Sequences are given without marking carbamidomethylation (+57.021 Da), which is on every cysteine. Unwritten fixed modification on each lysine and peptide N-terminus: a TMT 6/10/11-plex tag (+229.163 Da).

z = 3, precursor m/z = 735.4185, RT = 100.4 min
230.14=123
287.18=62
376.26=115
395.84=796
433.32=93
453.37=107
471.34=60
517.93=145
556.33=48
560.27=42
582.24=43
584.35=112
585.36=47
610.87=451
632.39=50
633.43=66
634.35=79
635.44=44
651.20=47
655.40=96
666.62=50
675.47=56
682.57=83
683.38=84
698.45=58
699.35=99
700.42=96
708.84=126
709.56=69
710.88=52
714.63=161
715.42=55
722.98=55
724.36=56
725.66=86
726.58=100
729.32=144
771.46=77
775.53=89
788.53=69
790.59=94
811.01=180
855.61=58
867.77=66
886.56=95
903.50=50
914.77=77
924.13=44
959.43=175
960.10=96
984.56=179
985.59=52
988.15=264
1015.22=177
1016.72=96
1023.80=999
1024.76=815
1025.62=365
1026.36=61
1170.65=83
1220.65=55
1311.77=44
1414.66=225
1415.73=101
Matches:
* GPSLASLEGEEDKGK [firm]
Modifications: only the fixed ones; Elemental formula: C87[13C]12H165N20[15N]3O32; Mass error: +1.5 ppm; Protein: A-kinase anchor protein 1, mitochondrial (AKAP1, Q92667); Position in protein: 233-247; Observed mass: 2203.234 Da; Order not shown by the fragments: P2-S3, S6-L7, E11-D12
Peak annotations: 287.18 b1, 376.26 y1, 395.84 y3^2, 433.32 y2, 453.37 y4^2 or b3-H2O, 471.34 b3, 517.93 y5^2, 556.33 a4, 582.24 y6^2, 584.35 b4, 585.36 b4 M+1, 610.87 y7^2, 655.40 b5, 675.47 y8^2, 722.98 y9-H2O^2, 724.36 b6-H2O, 729.32 precursor-H2O^3, 775.53 y10^2, 790.59 y3, 811.01 y11^2, 855.61 b7, 867.77 y12^2, 886.56 b13^2, 959.43 y14^2, 984.56 b8, 985.59 b8 M+1, 1170.65 b10, 1220.65 y7, 1414.66 b12, 1415.73 b12 M+1

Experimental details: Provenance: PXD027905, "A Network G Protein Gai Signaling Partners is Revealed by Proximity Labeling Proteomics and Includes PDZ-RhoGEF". This one is from Homo sapiens. Proteins were digested with trypsin. The instrument was Orbitrap Fusion, and the fragmentation method was CID. MS2 resolution: low (0.5 m/z tolerance).